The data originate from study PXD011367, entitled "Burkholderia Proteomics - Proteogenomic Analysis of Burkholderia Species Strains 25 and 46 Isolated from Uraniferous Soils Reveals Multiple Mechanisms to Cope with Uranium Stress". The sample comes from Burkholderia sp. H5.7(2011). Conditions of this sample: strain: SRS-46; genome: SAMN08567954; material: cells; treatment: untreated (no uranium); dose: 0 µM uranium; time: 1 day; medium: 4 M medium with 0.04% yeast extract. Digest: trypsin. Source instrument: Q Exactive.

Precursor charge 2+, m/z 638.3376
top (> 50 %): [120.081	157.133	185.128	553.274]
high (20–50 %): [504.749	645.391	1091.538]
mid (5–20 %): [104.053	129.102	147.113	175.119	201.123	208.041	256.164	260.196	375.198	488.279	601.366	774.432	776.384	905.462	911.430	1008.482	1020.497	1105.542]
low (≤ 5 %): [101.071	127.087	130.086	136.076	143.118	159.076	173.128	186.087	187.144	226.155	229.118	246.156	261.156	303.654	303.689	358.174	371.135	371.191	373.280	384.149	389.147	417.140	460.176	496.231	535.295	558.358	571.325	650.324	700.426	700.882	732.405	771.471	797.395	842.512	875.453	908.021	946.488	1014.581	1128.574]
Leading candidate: ALADMESGQILK
Match confidence: 99%
Monoisotopic mass: 1274.6540 Da | Explained intensity: 40% | Order taken from the database: A1-L2, G8-Q9
Fragment ions: Q immonium 101.07; M immonium 104.05; y1-H2O 129.10; y1-NH3 130.09; y1 147.11; a2 157.13; b2 185.13; b3 256.16; y2 260.20; b4 371.19; y3 373.28; y5 558.36; y6 645.39; y7 774.43; y9 1020.50; y10 1091.54
Likely also present: FDGNAAVLLNNK, 2+, precursor 638.34. Ions: y2 261.16; y3 375.20; y4 488.28; y5 601.37; y7 771.47; y8 842.51